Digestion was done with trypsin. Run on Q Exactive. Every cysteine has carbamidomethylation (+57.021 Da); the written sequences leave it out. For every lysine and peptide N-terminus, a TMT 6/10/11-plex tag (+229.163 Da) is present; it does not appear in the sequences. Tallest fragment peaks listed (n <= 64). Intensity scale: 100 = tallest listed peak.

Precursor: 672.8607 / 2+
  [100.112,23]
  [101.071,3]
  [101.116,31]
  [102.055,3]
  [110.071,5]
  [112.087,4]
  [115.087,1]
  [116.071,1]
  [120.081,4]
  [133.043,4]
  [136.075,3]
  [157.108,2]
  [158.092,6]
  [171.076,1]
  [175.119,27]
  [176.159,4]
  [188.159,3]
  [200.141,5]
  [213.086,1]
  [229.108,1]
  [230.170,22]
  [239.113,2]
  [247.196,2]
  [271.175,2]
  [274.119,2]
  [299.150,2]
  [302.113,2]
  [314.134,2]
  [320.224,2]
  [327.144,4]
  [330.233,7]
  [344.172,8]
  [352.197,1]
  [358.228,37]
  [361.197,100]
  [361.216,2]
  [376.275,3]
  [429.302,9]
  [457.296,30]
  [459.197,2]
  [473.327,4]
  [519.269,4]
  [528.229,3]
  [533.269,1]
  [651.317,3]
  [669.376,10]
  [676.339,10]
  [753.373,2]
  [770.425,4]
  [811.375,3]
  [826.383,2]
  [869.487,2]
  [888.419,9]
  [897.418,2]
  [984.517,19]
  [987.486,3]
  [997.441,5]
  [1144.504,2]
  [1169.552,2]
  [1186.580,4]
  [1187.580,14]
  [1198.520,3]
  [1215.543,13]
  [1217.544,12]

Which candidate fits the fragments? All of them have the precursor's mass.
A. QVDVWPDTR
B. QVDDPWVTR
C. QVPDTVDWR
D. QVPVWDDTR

C
Number of matched b and y ions: 5 for A, 5 for B, 11 for C and 5 for D.

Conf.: 99%
Annotated peaks:
m/z 101.071: imm(Q)
m/z 112.087: imm(R-NH3)
m/z 157.108: y1-H2O
m/z 158.092: y1-NH3
m/z 175.119: y1
m/z 213.086: int PD
m/z 230.170: tag ion
m/z 274.119: int DW-CO
m/z 302.113: int DW
m/z 314.134: int PDT
m/z 330.233: a1
m/z 344.172: y2-NH3
m/z 358.228: b1
m/z 361.197: y2
m/z 429.302: a2
m/z 457.296: b2
m/z 459.197: y3-NH3
m/z 528.229: int PDTVD
m/z 669.376: b4
m/z 676.339: y5
m/z 770.425: b5
m/z 869.487: b6
m/z 888.419: y7
m/z 984.517: b7
m/z 987.486: y8